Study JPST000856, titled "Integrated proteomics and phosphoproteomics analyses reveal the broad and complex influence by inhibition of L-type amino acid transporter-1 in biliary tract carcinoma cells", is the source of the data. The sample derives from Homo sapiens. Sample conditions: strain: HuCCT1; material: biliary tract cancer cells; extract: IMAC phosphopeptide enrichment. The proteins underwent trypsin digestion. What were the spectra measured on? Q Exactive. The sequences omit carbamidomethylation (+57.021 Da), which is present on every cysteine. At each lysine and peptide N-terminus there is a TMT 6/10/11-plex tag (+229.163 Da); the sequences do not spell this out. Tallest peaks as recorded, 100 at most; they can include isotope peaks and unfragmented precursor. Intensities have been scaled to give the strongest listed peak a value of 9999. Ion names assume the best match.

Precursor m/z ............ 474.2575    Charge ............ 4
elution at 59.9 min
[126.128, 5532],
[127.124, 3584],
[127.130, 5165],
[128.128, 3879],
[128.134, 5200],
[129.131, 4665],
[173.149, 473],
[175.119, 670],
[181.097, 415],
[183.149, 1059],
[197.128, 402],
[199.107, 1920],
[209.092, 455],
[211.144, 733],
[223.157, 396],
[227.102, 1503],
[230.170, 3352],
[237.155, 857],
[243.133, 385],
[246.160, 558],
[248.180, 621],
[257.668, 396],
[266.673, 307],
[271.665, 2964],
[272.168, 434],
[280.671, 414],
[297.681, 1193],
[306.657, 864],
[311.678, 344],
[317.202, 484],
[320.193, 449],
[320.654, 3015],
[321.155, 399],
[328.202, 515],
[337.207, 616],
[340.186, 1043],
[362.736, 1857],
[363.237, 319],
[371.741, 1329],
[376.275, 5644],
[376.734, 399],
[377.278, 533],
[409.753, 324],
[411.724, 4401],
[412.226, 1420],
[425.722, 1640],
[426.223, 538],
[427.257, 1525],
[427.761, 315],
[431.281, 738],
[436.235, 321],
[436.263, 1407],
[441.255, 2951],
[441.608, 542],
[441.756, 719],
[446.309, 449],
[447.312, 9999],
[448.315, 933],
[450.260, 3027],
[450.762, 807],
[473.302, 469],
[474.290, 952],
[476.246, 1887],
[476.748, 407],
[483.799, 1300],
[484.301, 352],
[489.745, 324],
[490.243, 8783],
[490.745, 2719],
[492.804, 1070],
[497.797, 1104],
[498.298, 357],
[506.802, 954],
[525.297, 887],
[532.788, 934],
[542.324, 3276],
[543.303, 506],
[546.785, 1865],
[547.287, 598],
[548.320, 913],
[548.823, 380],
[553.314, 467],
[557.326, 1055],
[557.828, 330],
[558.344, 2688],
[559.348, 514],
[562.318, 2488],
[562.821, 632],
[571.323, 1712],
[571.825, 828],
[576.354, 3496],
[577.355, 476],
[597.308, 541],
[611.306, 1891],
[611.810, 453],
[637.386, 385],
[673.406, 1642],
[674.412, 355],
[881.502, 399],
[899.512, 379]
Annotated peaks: {"376.275": "y(1) +K", "447.312": "y(2) +A", "576.354": "y(3) +E", "673.406": "y(4) +P", "337.207": "y(4)++", "317.202": "b(1) +S", "237.155": "b(2)++ +R", "320.654": "b(3)++ +S[+79.9663]", "425.722": "b(5)++ +PL", "490.243": "b(6)++ +E", "546.785": "b(7)++ +L", "611.306": "b(8)++ +E", "558.344": "y(3)-H2O", "328.202": "y(4)-H2O++", "542.324": "b(3)-H3PO4", "271.665": "b(3)-H3PO4++", "320.193": "b(4)-H3PO4++", "376.734": "b(5)-H3PO4++", "881.502": "b(6)-H3PO4", "441.255": "b(6)-H3PO4++", "497.797": "b(7)-H3PO4++", "562.318": "b(8)-H3PO4++", "183.149": "internal PL-CO", "199.107": "internal EP-CO", "209.092": "internal EP-H2O", "211.144": "internal PL", "227.102": "internal EP", "243.133": "internal LE", "340.186": "internal PLE", "230.170": "whole tag", "126.128": "reporter ion", "127.124": "reporter ion", "127.130": "reporter ion", "128.128": "reporter ion", "128.134": "reporter ion", "129.131": "reporter ion", "272.168": "b(3)-H3PO4++ isotope", "321.155": "b(3)++ isotope", "377.278": "y(1) isotope", "426.223": "b(5)++ isotope", "441.756": "b(6)-H3PO4++ isotope", "448.315": "y(2) isotope", "490.745": "b(6)++ isotope", "498.298": "b(7)-H3PO4++ isotope", "547.287": "b(7)++ isotope", "559.348": "y(3)-H2O isotope", "562.821": "b(8)-H3PO4++ isotope", "577.355": "y(3) isotope", "611.810": "b(8)++ isotope", "674.412": "y(4) isotope"}
Peptide matches:
1. SRS[+79.9663]PLELEPEAK (0.99)
Elemental formula: C74[13C]8H139N18[15N]2O28P | Mass error: -0.3 ppm | Explained intensity: 71% | Source protein: DNA damage-binding protein 2 (DDB2, Q92466) | Position in protein: 24-35